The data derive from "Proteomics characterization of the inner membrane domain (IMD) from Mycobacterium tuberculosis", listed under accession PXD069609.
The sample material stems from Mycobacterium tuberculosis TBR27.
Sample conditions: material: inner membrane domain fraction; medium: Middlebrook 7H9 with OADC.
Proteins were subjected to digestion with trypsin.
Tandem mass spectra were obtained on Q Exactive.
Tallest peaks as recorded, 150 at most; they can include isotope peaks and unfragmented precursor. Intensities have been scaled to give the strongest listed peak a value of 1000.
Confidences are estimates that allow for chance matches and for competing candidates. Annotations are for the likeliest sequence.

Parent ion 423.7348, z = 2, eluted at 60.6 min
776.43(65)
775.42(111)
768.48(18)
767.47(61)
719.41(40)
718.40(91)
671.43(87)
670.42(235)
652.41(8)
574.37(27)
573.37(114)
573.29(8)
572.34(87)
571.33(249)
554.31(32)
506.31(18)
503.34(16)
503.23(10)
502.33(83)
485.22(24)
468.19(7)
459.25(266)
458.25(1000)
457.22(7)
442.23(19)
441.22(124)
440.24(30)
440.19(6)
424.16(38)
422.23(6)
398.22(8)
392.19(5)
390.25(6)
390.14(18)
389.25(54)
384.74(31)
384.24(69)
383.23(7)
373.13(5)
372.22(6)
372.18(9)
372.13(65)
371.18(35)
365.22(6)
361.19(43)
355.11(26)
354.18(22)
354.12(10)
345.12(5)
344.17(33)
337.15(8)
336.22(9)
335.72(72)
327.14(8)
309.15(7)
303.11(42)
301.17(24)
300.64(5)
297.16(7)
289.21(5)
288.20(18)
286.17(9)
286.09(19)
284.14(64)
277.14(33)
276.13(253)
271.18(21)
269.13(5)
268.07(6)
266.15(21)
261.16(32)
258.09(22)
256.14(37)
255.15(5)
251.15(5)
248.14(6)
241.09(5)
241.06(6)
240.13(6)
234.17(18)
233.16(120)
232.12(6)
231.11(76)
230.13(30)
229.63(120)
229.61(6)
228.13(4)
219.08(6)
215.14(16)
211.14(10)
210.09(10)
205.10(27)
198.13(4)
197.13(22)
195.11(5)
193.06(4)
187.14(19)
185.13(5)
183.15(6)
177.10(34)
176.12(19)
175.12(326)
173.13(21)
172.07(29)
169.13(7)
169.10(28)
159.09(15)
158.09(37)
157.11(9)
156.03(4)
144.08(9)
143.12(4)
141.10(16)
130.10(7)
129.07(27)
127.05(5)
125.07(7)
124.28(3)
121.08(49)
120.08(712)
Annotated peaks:
120.08 → immonium F
121.08 → immonium F isotope
129.07 → b2
157.11 → y1-H2O
158.09 → y1-NH3
159.09 → immonium W
175.12 → y1
176.12 → y1 isotope
177.10 → GF-CO internal
183.15 → LP-CO internal
205.10 → GF internal
211.14 → LP internal
233.16 → FL-CO internal
234.17 → FL-CO internal isotope
248.14 → a3
256.14 → PW-CO internal
261.16 → FL internal
276.13 → b3
277.14 → b3 isotope
284.14 → PW internal
286.17 → y4(2+)
440.24 → y3-H2O
441.22 → y3-NH3
442.23 → y3-NH3 isotope
458.25 → y3
459.25 → y3 isotope
554.31 → y4-NH3
571.33 → y4
572.34 → y4 isotope
718.40 → y5
719.41 → y5 isotope
775.42 → y6
776.43 → y6 isotope
Candidates:
1. AGFLPWR, probability 99%
Modifications: none
Chemical formula: C42H59N11O8
Cleavages seen: 5 of 6
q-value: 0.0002
Observed mass: 845.455 Da
Order not shown by the fragments: P5-W6
Likely also present: NGMSIPPALTLR (3+), giving b2 172.07, y2 288.20, b3 303.11, y3 389.25, b4 390.14, y4 502.33, b5 503.23, y5 573.37, y6 670.42, y7 767.47